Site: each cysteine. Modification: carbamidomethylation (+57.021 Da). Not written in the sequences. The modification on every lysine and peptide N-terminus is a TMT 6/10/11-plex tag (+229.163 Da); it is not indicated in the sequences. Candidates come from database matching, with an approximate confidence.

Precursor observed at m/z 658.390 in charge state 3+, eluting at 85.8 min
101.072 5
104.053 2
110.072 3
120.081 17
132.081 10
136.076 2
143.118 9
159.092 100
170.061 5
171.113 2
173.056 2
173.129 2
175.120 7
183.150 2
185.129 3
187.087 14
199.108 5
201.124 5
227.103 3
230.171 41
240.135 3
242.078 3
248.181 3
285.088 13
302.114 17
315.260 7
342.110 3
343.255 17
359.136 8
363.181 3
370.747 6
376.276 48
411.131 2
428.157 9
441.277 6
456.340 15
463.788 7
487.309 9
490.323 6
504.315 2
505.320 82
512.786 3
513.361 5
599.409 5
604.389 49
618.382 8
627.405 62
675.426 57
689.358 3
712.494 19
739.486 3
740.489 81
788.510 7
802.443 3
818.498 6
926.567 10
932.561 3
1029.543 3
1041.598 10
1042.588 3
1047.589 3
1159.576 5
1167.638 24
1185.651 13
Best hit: ILGNIWDGSLAVEK
Posterior probability: 99%
Calculated mass: 1972.1399 Da | Cleavages seen: 12 of 13 | Species: Oreochromis niloticus | Observed mass: 1972.148 Da | Order not shown by the fragments: G8-S9
Assignments:
y1+ 376.28
y2+ 505.32
y3+ 604.39
y4+ 675.43
y5+ 788.51
y7+ 932.56
y8+ 1047.59
b1+ 343.26
b2+ 456.34
b3+ 513.36
b4+ 627.41
b5+ 740.49
b6+ 926.57
b7+ 1041.60
b9+ 1185.65
y2-H2O+ 487.31
b9-H2O+ 1167.64
a1+ 315.26
a4+ 599.41
a5+ 712.49
internal LG-CO 143.12
internal LG 171.11
internal DG 173.06
internal SL-CO 173.13
internal LA 185.13
internal SL 201.12
internal WD 302.11
internal WDG 359.14
Imm-W 159.09
whole tag 230.17

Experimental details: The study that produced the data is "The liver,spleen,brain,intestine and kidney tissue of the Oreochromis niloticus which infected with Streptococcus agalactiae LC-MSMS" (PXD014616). Origin (species): Oreochromis niloticus niloticus. Tissue lysis in urea/SDS, reduction, alkylation, trypsin digestion, TMT labelling, pooling, high-pH reversed-phase fractionation, then nanoLC C18 with Q Exactive MS/MS (m/z 350-1300). Experimental condition: fraction: 5. Proteins were proteolysed with trypsin. Acquired on Q Exactive with HCD.